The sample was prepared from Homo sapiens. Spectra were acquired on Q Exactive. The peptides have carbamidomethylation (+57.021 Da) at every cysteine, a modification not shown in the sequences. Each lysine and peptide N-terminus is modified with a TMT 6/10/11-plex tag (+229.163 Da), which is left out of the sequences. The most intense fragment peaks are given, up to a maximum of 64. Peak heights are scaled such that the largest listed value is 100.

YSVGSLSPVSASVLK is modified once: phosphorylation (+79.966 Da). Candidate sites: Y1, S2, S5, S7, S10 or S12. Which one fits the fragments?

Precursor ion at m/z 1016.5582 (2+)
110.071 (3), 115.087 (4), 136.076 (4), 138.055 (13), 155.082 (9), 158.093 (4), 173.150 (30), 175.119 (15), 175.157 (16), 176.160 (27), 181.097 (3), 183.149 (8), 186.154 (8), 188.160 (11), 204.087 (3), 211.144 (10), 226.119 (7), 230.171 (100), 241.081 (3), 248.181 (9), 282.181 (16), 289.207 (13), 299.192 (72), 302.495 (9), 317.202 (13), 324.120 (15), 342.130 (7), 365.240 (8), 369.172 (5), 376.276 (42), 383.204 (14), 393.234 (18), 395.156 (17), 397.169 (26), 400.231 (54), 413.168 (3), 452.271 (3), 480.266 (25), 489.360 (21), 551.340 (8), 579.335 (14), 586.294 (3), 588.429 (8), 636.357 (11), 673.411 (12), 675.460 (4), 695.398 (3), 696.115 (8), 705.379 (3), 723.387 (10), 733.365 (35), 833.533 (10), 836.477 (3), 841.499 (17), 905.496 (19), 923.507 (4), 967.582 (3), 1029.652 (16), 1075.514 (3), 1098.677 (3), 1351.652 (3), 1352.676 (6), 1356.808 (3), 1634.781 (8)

Supporting ion data: b5 at 723.387 and b6 at 836.477. Fit: S7, not S5. With the modification on S7 there is a fit to y6 at 833.533 and y8 at 1029.652; with it on S10 there is not. Putting the modification on S7 matches b2 at 480.266, b3 at 579.335 and b4 at 636.357; putting it on S2 does not. The modification is located at S7, i.e. YSVGSLS(+79.97)PVSASVLK.

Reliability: secure
Fragment ions: y1 (376.276), y2 (489.360), y3 (588.429), y4 (675.460), y6 (833.533), y8 (1029.652), b1 (393.234), b2 (480.266), b3 (579.335), b4 (636.357), b5 (723.387), b6 (836.477), y9-H3PO4 (1098.677), b5-H2O (705.379), b7-H3PO4 (905.496), a1 (365.240), a2 (452.271), a3 (551.340), a5 (695.398), p-H3PO4^2 (967.582), imm(Y) (136.076), intact tag (230.171)